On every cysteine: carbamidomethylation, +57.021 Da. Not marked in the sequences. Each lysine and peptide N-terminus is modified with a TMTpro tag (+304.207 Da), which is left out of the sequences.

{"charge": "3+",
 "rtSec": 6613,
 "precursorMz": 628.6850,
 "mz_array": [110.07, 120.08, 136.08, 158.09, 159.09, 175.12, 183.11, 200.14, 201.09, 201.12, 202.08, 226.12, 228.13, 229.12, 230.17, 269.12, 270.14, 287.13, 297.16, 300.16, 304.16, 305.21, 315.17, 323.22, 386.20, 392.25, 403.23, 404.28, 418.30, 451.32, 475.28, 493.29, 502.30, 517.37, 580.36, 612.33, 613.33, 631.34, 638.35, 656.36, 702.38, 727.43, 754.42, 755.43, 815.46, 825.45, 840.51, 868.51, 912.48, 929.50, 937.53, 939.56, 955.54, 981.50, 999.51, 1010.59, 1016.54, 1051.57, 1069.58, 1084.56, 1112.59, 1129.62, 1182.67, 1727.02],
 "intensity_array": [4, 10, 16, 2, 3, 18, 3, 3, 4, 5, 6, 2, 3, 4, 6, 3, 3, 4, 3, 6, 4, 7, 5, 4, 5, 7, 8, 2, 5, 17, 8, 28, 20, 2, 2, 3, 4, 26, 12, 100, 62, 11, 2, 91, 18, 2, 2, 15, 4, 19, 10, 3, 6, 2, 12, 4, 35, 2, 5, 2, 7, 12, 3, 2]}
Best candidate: STYVLSNLAEVVER (99%)
Calculated mass: 1883.0325 Da; Error: +0.4 ppm; Cleavages seen: 13 of 13; Stretches of unproven order: none
Assigned peaks:
656.36 → b3
755.43 → b4
702.38 → y6
1016.54 → y9
493.29 → b2
631.34 → y5
502.30 → y4
929.50 → y8
175.12 → y1
815.46 → y7
136.08 → imm. Y
868.51 → b5
999.51 → y9-NH3
638.35 → b3-H2O
1129.62 → y10
727.43 → a4
937.53 → b6-H2O
475.28 → b2-H2O
403.23 → y3
392.25 → b1
1112.59 → y10-NH3
305.21 → whole tag
202.08 → internal-SN
955.54 → b6
300.16 → internal-AEV
386.20 → y3-NH3
1069.58 → b7
201.12 → internal-LS
315.17 → internal-LSN
912.48 → y8-NH3
287.13 → y2-NH3
201.09 → internal-AE
229.12 → internal-EV
304.16 → y2
613.33 → y5-H2O
183.11 → internal-LS-H2O
1182.67 → b8
200.14 → internal-NL-CO
228.13 → internal-NL
297.16 → internal-LSN-H2O
1051.57 → b7-H2O
840.51 → a5
158.09 → y1-NH3

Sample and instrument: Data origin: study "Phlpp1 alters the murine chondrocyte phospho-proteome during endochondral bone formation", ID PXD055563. Material from Mus musculus was analysed. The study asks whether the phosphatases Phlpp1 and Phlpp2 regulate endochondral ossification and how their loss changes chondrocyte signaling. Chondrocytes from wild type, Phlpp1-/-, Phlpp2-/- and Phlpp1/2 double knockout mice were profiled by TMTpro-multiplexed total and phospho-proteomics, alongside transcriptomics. The sample: material: chondrocytes; extract: total protein (unenriched); fraction: 05. The proteins were cleaved with trypsin. The data come from Orbitrap Fusion Lumos.